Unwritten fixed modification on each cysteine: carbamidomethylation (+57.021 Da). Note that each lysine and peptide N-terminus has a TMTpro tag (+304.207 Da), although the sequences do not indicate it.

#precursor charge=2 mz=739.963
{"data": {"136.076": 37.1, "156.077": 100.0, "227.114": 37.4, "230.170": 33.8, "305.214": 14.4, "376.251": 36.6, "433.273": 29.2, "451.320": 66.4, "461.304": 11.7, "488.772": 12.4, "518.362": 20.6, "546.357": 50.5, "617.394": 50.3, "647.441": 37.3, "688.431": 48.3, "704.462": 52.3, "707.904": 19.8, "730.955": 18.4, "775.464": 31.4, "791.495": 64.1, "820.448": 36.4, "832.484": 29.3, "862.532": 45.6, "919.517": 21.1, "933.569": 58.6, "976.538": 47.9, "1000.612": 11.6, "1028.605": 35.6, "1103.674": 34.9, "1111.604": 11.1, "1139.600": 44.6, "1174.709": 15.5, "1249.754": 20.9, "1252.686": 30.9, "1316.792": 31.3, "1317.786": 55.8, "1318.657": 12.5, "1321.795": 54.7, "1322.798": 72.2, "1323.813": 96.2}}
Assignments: 451.320 y_1 +K, 647.441 y_3 +PV, 704.462 y_4 +G, 791.495 y_5 +S, 862.532 y_6 +A, 933.569 y_7 +A, 1103.674 y_9 +GI, 376.251 b_1 +A, 433.273 b_2 +G, 546.357 b_3 +I, 617.394 b_4 +A, 688.431 b_5 +A, 775.464 b_6 +S, 832.484 b_7 +G, 1028.605 b_9 +PV, 518.362 a_3, 1000.612 a_9, 730.955 p-H2O 2+, 305.214 cleaved tag
Best match: AGIAASGPVK
Est. probability: 0.99
Mods: only the fixed ones; Calculated mass: 1477.9114 Da; Explained intensity: 48%; Bond coverage: 8 of 9; Measured neutral mass: 1477.911 Da; Peptide ends: one end was not made by the enzyme; Residues whose order the peaks leave open: P8-V9

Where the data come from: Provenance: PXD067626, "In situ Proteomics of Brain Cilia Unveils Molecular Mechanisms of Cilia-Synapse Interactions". This one is from Mus musculus. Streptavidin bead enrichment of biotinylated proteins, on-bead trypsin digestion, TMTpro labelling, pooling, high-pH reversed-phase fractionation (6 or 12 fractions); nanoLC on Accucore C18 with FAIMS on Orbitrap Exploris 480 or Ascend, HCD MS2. Sample conditions: extract: streptavidin-enriched biotinylated proteins; fraction: fraction 9. Proteolysis was carried out with trypsin. Fragmentation method: HCD.